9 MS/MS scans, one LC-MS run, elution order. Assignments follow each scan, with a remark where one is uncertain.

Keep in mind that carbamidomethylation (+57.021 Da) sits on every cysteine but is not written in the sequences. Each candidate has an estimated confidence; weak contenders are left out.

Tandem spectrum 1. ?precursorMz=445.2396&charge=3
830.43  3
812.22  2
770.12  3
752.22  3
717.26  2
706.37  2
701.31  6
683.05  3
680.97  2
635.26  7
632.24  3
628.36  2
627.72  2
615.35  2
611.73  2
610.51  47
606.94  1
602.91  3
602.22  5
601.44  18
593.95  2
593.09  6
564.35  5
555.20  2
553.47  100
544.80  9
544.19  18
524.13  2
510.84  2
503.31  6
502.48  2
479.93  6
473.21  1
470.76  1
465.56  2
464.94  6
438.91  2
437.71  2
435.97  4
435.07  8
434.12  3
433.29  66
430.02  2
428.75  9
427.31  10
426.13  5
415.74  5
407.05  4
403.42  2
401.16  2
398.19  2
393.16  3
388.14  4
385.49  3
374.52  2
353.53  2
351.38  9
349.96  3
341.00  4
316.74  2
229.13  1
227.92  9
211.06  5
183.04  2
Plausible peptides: {"ESIAQVAAVSSGSK": 0.99}
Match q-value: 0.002
Fragment ions: 635.26: y7, 564.35: y6, 602.91: y13²⁺, 628.36: b6

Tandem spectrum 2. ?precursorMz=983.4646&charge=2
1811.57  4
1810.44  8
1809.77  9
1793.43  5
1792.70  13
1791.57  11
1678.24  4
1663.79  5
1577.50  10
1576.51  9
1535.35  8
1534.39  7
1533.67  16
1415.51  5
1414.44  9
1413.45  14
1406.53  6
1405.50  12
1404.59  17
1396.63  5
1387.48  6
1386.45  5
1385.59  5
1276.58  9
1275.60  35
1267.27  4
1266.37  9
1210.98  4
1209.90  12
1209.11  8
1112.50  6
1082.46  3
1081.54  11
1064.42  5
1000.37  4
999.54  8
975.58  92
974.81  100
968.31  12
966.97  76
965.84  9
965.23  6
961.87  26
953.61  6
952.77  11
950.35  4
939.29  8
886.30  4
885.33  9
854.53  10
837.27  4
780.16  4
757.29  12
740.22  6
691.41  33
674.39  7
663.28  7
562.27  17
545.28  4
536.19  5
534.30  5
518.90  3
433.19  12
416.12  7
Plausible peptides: {"RFEEEYINQGFYTNR": 0.99}
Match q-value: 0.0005
Fragment ions: 974.81: precursor-H2O²⁺, 1275.60: y10, 691.41: b5, 1404.59: y11, 562.27: b4, 1533.67: y12, 1413.45: b11, 1792.70: y14-NH3, 1405.50: y11 M+1, 757.29: y6, 433.19: b3, 1081.54: b8, 1791.57: b14, 854.53: b6, 1577.50: b12 M+1, 1266.37: b10, 1414.44: b11 M+1, 1809.77: y14, 1276.58: y10 M+1, 885.33: y7, 1576.51: b12, 999.54: y8, 663.28: a5, 416.12: b3-NH3, 674.39: b5-NH3, 1112.50: y9, 740.22: y6-NH3, 1387.48: y11-NH3, 534.30: a4, 1385.59: a11, 1396.63: b11-NH3, 1064.42: b8-NH3, 536.19: y4-NH3, 837.27: b6-NH3, 1000.37: y8 M+1, 1267.27: b10 M+1, 950.35: b7-NH3, 886.30: y7 M+1, 545.28: b4-NH3, 1082.46: b8 M+1

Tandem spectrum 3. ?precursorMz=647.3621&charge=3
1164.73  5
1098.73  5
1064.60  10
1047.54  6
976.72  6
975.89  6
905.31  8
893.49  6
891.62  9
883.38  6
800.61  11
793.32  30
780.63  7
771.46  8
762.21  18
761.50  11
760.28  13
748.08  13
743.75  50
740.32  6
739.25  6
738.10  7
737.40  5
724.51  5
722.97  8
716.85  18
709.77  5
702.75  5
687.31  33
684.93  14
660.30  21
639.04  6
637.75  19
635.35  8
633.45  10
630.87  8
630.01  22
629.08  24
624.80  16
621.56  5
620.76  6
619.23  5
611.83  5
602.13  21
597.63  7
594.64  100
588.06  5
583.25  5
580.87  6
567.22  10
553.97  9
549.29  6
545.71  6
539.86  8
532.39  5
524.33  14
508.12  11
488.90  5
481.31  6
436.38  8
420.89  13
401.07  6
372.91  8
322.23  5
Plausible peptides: {"GTPVVIGRLPEEALSVM(ox)R": 0.99}
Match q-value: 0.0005
Fragment ions: 594.64: y16³⁺, 743.75: y13²⁺, 687.31: y12²⁺, 793.32: y14²⁺, 660.30: b13²⁺, 716.85: b14²⁺, 762.21: b8-H2O, 624.80: b12²⁺, 524.33: y9²⁺, 420.89: y3, 760.28: b15²⁺, 508.12: y4, 567.22: b6, 891.62: y16²⁺, 580.87: y10²⁺, 893.49: b9, 549.29: b6-H2O, 1047.54: y9, 883.38: b17²⁺, 322.23: y2

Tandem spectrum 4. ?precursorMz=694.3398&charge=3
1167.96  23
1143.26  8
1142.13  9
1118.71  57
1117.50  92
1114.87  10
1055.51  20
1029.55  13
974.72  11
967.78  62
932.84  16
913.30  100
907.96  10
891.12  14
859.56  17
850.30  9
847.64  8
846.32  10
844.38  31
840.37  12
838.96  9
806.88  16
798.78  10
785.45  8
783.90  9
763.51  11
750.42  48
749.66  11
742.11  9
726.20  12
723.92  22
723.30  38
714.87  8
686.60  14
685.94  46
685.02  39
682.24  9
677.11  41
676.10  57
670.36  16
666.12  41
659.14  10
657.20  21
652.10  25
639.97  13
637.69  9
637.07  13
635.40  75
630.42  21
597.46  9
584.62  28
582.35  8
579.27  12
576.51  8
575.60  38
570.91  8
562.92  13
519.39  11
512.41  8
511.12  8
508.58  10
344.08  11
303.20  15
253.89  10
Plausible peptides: {"SEYAM(ox)KIDTLYDPPFFK": 0.99}
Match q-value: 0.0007
Fragment ions: 913.30: y7, 635.40: y5, 967.78: b16²⁺, 750.42: y6, 666.12: b11²⁺, 723.92: b12²⁺, 1055.51: b9, 726.20: b6, 763.51: b13-H2O²⁺, 519.39: b9-H2O²⁺, 714.87: b12-H2O²⁺

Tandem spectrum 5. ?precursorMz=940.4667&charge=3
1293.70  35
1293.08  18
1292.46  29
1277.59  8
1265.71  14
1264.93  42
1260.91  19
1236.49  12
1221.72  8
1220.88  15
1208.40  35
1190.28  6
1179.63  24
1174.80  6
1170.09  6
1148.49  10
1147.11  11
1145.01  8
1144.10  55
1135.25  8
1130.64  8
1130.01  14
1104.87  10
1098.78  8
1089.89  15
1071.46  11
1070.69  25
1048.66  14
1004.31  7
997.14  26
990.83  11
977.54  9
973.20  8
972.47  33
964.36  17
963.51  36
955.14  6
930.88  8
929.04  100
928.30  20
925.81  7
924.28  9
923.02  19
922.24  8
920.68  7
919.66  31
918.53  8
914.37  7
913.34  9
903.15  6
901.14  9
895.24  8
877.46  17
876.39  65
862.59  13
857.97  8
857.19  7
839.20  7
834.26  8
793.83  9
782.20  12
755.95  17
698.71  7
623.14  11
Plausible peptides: {"QYIQFFDTTLRDGEQTPGVNFNTK": 0.90}
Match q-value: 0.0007
Fragment ions: 876.39: y8, 1144.10: y20²⁺, 1264.93: y22²⁺, 963.51: b16-H2O²⁺, 1208.40: y21²⁺, 972.47: b16²⁺, 997.14: y18²⁺, 1070.69: y19²⁺, 877.46: y8 M+1, 782.20: y14²⁺, 623.14: y5, 977.54: y9, 922.24: b15²⁺, 857.97: b14²⁺

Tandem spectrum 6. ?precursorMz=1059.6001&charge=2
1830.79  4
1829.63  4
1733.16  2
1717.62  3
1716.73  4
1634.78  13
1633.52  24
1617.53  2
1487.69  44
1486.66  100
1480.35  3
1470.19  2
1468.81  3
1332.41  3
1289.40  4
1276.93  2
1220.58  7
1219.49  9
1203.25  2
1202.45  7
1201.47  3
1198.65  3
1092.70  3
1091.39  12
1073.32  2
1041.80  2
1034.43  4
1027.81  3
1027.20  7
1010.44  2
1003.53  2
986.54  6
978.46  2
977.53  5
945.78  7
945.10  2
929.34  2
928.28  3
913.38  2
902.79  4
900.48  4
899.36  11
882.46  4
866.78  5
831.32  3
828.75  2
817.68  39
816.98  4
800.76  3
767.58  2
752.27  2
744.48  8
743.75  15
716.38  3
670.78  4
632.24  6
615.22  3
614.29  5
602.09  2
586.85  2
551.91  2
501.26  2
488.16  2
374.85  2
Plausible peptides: {"LNSAVFPGIQGGPLEHVIAAK": 0.90}
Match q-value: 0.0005
Fragment ions: 1486.66: y15, 1487.69: y15 M+1, 817.68: y16²⁺, 1633.52: y16, 743.75: y15²⁺, 1091.39: y11, 899.36: b9, 1219.49: y12, 945.78: y19²⁺, 1027.20: b10, 1202.45: y12-NH3, 632.24: b6, 977.53: y9, 866.78: y17²⁺, 614.29: b6-H2O, 1829.63: b18, 900.48: b9 M+1, 1830.79: b18 M+1, 1716.73: b17, 882.46: b9-NH3, 1034.43: y10, 1332.41: y13, 1468.81: y15-H2O, 1717.62: b17 M+1, 1201.47: y12-H2O, 1010.44: b10-NH3, 978.46: y9 M+1, 501.26: y5, 1617.53: b16

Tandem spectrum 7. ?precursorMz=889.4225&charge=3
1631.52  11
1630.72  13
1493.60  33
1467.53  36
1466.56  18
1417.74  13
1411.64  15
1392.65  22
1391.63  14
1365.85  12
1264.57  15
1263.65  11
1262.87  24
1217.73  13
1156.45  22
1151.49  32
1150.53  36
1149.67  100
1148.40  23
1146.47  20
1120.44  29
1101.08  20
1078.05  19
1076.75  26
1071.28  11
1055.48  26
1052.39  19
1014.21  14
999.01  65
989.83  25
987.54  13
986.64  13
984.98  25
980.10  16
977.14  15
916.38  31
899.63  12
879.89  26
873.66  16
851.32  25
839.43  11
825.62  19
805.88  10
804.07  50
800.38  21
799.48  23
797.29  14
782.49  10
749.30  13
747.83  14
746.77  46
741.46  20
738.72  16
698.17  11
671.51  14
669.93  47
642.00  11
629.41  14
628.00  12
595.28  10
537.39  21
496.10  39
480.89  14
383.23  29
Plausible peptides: {"ALEEAGVPTISVEDVTGFPEM(ox)MDGR": 0.50, "ALEEAGVPTISVEDVTGFPEMM(ox)DGR": 0.40}
Fragment ions for the leading candidate: 1149.67: b12-H2O, 999.01: y18²⁺, 746.77: b15-H2O²⁺, 496.10: b5-H2O, 1150.53: b12-H2O M+1, 1055.48: y9, 851.32: y7, 1156.45: y10, 741.46: y13-H2O²⁺, 1411.64: b14, 749.30: b8-H2O, 899.63: b18-H2O²⁺ or y16²⁺

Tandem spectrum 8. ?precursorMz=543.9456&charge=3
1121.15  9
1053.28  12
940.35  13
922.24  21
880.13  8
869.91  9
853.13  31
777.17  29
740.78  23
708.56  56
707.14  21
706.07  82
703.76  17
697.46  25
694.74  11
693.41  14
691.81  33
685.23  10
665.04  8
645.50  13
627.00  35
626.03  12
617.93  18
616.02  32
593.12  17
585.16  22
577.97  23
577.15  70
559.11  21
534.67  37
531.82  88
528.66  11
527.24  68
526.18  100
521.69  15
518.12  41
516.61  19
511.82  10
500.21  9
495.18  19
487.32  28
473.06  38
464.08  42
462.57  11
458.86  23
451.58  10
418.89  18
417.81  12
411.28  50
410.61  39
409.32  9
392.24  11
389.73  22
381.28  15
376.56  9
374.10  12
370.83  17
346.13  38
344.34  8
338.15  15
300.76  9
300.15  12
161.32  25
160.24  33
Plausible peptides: {"MSYPNLFSIISETK": 0.90}
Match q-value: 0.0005
Fragment ions: 706.07: b6 or y12²⁺, 577.15: y5, 464.08: y4, 518.12: b9-H2O²⁺, 627.00: b11²⁺, 691.81: b12²⁺, 853.13: b7, 777.17: y7, 577.97: y5 M+1, 559.11: y5-H2O, 922.24: b8-H2O, 593.12: b5, 940.35: b8, 1053.28: b9, 462.57: y8²⁺, 344.34: b6-H2O²⁺

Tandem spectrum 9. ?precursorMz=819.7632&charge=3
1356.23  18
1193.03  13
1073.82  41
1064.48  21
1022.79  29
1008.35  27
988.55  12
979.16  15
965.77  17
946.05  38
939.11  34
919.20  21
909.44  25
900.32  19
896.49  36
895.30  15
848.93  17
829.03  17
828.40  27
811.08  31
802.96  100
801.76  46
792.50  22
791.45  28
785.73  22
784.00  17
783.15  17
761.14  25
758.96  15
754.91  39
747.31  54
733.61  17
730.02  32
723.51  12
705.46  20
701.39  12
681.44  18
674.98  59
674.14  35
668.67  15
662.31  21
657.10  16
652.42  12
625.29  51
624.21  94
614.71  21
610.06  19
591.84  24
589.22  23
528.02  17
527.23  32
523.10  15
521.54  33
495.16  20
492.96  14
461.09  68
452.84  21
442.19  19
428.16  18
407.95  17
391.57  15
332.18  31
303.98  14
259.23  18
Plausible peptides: {"AGITALLGSGFDPGVTSVFSAYAQK": 0.90}
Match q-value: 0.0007
Fragment ions: 527.23: b6, 1022.79: y20²⁺, 909.44: y18²⁺, 407.95: y7²⁺, 988.55: b11

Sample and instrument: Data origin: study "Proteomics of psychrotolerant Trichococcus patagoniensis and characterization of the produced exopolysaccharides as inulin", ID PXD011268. Origin (species): Trichococcus patagoniensis. The sample: strain: DSM 18806T; material: cells; treatment: growth at 30 °C; extract: French press lysate, in-gel tryptic digest; fraction: gel slice b. enzyme=trypsin. Which instrument and fragmentation? LTQ Orbitrap and CID. Fragment tolerance: 0.5 m/z.